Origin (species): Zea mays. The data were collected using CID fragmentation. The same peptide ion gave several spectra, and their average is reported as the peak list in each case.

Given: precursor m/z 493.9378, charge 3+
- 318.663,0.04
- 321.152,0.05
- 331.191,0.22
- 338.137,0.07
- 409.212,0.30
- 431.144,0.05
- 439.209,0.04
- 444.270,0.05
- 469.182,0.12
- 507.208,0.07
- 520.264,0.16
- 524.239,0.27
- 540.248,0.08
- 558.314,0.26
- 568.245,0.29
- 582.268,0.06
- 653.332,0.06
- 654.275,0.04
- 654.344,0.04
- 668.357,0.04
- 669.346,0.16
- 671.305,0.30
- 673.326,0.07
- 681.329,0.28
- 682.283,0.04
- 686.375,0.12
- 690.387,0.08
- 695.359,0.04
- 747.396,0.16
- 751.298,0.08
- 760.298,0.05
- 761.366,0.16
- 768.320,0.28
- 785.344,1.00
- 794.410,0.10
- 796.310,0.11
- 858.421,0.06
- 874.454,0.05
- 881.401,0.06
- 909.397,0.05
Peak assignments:
331.191 y3
338.137 internal AHE
439.209 b4
444.270 y4
469.182 internal MAHE
540.248 a5
558.314 y6
568.245 b5
653.332 a6
654.344 a6 isotope
668.357 y7-H2O
669.346 y7-NH3
681.329 b6
686.375 y7
794.410 b7
Sequence: VMAHELLQGGLPSK
Chance of being right: 99%
Also possible: none
Modifications: none | Chemical formula: C65H110N18O19S | Calculated monoisotopic mass: 1478.7915 Da | Intensity explained: 35% | Residues whose order the peaks leave open: V1-H4, P12-K14